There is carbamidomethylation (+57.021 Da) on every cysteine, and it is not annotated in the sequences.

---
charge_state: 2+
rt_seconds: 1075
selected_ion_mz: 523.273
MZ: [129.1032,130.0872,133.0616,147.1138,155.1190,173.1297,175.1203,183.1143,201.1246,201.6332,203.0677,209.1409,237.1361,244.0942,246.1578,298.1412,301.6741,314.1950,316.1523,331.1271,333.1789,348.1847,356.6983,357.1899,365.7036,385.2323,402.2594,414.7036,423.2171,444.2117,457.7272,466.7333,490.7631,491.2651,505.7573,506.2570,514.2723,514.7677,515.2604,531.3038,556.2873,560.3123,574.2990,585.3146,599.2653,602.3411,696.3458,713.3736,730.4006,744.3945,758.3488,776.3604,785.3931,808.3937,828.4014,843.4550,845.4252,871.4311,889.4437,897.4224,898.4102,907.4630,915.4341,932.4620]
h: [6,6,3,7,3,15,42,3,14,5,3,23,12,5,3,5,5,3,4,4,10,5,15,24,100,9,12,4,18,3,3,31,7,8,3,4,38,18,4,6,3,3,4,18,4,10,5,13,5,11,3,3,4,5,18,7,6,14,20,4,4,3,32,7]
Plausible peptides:
- LSDQAEARR, probability 99%
PTMs: none
Monoisotopic mass: 1044.5312 Da
Share of listed intensity explained: 72%
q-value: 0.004
Organism: Trichoplusia ni
Precursor neutral mass: 1044.531 Da
Order not fixed by the main ion series: A7-R8
Peak labels:
m/z 365.7036: y6++
m/z 175.1203: y1
m/z 514.2723: precursor-H2O++
m/z 915.4341: y8-NH3
m/z 466.7333: y8++
m/z 357.1899: y6-NH3++
m/z 514.7677: precursor-NH3++
m/z 828.4014: y7-NH3
m/z 423.2171: y7++
m/z 585.3146: y5-NH3
m/z 173.1297: a2
m/z 356.6983: y6-H2O++
m/z 201.1246: b2
m/z 871.4311: b8
m/z 713.3736: y6-NH3
m/z 402.2594: y3
m/z 602.3411: y5
m/z 385.2323: y3-NH3
m/z 932.4620: y8
m/z 845.4252: y7
m/z 531.3038: y4
m/z 244.0942: int(DQ)
m/z 298.1412: b3-H2O
m/z 301.6741: y5++
m/z 730.4006: y6
m/z 331.1271: int(SDQ)
m/z 316.1523: b3
m/z 414.7036: y7-NH3++
m/z 203.0677: int(SD)
m/z 183.1143: b2-H2O
m/z 457.7272: y8-H2O++
m/z 314.1950: y2-NH3
m/z 444.2117: b4

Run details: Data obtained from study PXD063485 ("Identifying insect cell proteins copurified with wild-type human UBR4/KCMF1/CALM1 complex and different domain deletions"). The material is from Trichoplusia ni. Conditions of this sample: strain: High Five cells; material: purified recombinant human UBR4/KCMF1/CALM1 complex with copurified insect proteins; extract: HisTrap affinity and size-exclusion purification. Enzyme used for proteolysis: trypsin. The instrument was Orbitrap Exploris 480, and the fragmentation method was HCD.